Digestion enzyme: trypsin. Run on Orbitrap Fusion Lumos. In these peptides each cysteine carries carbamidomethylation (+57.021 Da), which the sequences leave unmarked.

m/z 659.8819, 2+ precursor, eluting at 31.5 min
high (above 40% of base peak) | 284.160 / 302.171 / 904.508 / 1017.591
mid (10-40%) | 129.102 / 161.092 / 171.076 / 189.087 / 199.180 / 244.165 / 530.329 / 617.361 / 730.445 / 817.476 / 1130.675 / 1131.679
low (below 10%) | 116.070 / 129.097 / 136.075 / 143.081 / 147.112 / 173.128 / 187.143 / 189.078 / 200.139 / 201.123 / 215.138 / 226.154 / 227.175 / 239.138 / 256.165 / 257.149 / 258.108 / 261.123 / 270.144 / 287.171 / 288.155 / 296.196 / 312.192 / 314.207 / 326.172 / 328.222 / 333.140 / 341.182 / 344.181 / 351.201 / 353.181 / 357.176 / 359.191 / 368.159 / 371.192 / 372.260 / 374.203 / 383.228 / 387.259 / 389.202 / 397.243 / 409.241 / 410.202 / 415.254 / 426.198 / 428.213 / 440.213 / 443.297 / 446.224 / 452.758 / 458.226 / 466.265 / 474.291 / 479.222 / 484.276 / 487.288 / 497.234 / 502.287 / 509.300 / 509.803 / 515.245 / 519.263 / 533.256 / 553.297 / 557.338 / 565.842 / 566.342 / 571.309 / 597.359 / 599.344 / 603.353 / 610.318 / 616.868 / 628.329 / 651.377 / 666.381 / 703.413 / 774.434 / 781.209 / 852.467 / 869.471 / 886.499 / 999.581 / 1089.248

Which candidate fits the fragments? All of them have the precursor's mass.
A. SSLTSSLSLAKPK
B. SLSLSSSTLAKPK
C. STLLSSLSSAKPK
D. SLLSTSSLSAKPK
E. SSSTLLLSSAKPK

C, i.e. STLLSSLSSAKPK.

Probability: 99%
Annotated peaks:
- y1-H2O, 129.102
- y1, 147.112
- a2, 161.092
- b2-H2O, 171.076
- internal LS-CO, 173.128
- internal TL-CO, 187.143
- b2, 189.087
- internal LL-CO, 199.180
- internal AK, 200.139
- internal LS, 201.123
- internal TL, 215.138
- y2-H2O, 226.154
- internal LL, 227.175
- y2, 244.165
- internal LSS-H2O, 270.144
- b3-H2O, 284.160
- internal SAK, 287.171
- internal LSS, 288.155
- internal LLS-H2O, 296.196
- b3, 302.171
- internal LLS, 314.207
- internal TLL, 328.222
- internal LSSA, 359.191
- y3, 372.260
- internal SSAK, 374.203
- a4, 387.259
- b4-H2O, 397.243
- y8++, 409.241
- b4, 415.254
- y4, 443.297
- y9++, 452.758
- a5, 474.291
- b5-H2O, 484.276
- b5, 502.287
- y10++, 509.300
- y5, 530.329
- y11++, 565.842
- y11++ M+1, 566.342
- b6-H2O, 571.309
- y6, 617.361
- y7, 730.445
- y8, 817.476
- y9-H2O, 886.499
- y9, 904.508
- y10-H2O, 999.581
- y10, 1017.591
- y11, 1130.675
- y11 M+1, 1131.679